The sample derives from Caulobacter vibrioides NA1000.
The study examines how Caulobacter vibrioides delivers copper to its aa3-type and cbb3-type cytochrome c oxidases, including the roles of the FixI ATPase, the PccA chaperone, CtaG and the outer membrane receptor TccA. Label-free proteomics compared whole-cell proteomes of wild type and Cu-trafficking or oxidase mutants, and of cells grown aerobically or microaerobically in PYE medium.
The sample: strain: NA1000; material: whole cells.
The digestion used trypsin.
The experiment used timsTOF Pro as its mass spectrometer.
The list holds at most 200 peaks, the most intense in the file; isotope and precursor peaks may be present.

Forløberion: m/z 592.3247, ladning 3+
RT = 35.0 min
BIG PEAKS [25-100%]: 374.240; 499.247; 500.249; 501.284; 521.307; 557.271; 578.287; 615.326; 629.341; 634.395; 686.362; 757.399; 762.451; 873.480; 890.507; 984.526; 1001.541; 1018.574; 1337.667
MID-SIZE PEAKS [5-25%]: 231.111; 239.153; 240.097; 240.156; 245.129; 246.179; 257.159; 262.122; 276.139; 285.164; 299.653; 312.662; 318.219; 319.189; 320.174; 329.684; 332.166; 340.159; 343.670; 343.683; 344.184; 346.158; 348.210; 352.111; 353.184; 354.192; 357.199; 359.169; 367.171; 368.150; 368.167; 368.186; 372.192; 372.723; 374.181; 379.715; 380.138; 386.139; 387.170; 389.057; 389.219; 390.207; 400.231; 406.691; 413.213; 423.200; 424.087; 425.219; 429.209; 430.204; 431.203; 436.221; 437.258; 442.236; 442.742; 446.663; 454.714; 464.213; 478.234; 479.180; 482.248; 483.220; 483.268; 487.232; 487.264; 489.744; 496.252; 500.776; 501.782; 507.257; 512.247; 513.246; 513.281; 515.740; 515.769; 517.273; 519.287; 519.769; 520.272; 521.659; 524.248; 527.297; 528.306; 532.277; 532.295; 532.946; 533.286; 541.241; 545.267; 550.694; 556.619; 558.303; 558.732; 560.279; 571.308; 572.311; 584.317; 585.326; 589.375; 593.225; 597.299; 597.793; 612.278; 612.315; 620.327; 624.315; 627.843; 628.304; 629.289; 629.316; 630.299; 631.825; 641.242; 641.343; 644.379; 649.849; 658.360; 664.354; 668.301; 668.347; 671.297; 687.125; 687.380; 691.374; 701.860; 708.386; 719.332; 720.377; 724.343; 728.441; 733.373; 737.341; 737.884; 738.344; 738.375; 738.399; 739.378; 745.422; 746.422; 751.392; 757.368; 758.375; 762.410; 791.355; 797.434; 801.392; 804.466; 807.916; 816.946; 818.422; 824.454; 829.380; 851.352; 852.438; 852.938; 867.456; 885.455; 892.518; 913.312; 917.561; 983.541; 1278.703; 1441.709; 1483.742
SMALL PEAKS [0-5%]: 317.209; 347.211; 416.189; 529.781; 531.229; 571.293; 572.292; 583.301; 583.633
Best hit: GAKPFNAAQQQLFGAVK
Confidence: 0.99
Lower-ranked matches: none in contention
Mass error: -0.2 ppm
Matched intensity: 42%
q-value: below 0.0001
Protein match: Carboxypeptidase G2 (CCNA_01677, A0A0H3C8N3)
Protein positions: 313-329
Residues the ladder does not order: G1-K3, P4-F5, G14-A15, V16-K17
Peak identities: y2 (246.18) | y4 (374.24) | y5 (521.31) | y6 (634.40) | y7 (762.45) | y8 (890.51) | y9 (1018.57) | b3 (257.16) | b5 (501.28) | b6 (615.33) | b7 (686.36) | b7++ (343.68) | b8 (757.40) | b9 (885.46) | b10++ (507.26) | b11++ (571.29) | b12++ (627.84) | y7-NH3 (745.42) | y8-NH3 (873.48) | y9-NH3 (1001.54) | y12-NH3++ (629.34) | y14-NH3++ (751.39) | b3-H2O (239.15) | b5-H2O (483.27) | b6-NH3++ (299.65) | b7-H2O (668.35) | b9-H2O (867.46) | b14-NH3 (1441.71) | PF internal (245.13) | PFN internal (359.17) | QLF internal (389.22) | KPFN internal (487.26) | QQLF internal (517.27)